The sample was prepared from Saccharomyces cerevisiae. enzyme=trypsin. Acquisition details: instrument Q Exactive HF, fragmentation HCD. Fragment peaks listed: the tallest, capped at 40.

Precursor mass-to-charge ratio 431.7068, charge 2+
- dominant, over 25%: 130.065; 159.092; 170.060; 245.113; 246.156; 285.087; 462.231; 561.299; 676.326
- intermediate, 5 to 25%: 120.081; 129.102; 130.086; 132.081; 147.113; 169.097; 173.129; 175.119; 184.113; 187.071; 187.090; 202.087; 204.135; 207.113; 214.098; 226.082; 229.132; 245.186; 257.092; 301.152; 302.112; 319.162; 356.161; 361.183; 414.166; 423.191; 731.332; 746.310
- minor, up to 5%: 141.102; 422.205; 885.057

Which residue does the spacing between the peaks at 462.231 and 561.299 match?
The residue matching the gap of 99.068 is valine (V), residue mass 99.068.

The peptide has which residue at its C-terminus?
Residue: arginine (R).

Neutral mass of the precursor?
Neutral mass: 861.399 Da; formula: (m/z − 1.00728) × 2.

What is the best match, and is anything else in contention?
WDVTDAR (99%)

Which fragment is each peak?
175.119 → y1
246.156 → y2
361.183 → y3
462.231 → y4
561.299 → y5
676.326 → y6
302.112 → b2
229.132 → y2-NH3
423.191 → p-NH3^2+
187.071 → int. DA
159.092 → W immonium

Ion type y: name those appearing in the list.
y1, y2, y3, y4, y5 and y6.

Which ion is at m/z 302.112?
m/z 302.112: b2, the first 2 residues (WD), charge 1+.